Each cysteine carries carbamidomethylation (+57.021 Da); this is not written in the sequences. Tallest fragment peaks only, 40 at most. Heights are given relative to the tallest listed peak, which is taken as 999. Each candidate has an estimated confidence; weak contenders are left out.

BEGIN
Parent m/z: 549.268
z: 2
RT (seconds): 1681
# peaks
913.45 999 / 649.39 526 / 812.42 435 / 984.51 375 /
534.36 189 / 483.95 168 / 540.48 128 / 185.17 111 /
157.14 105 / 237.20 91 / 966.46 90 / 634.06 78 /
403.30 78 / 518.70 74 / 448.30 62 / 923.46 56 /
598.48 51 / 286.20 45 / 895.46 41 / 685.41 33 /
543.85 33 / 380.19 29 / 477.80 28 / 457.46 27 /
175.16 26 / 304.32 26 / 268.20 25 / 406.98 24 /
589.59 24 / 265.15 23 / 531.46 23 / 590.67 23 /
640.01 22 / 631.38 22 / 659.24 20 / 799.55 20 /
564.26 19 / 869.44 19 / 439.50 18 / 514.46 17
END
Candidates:
1. LATYDMVER, probability 0.99
Chemical formula: C47H76N12O16S
Theoretical neutral mass: 1096.5223 Da
Explained intensity: 82%
Bonds covered: 8 of 8
Residues whose order the peaks leave open: none
Peak labels:
913.45: y7+
649.39: y5+
812.42: y6+
984.51: y8+
534.36: y4+
483.95: y8-H2O++
540.48: precursor-H2O++
185.17: b2+
157.14: a2+ or y1-H2O+
966.46: y8-H2O+
403.30: y3+
448.30: y7-H2O++
923.46: b8+
457.46: y7++
175.16: y1+
304.32: y2+
268.20: b3-H2O+
631.38: y5-H2O+
564.26: b5+

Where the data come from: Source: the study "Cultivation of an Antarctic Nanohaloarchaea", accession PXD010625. Sample details: run type: fraction series; organism: Candidatus Nanohaloarchaeum antarcticus with Halorubrum lacusprofundi (enrichment co-culture); material: cells (whole cell protein extract); extract: SDS-PAGE gel slice, in-gel trypsin digest; fraction: gel slice 52-95 kDa. Enzyme: trypsin. Instrument | Orbitrap Fusion Lumos. Fragment m/z values are accurate only to about 0.5.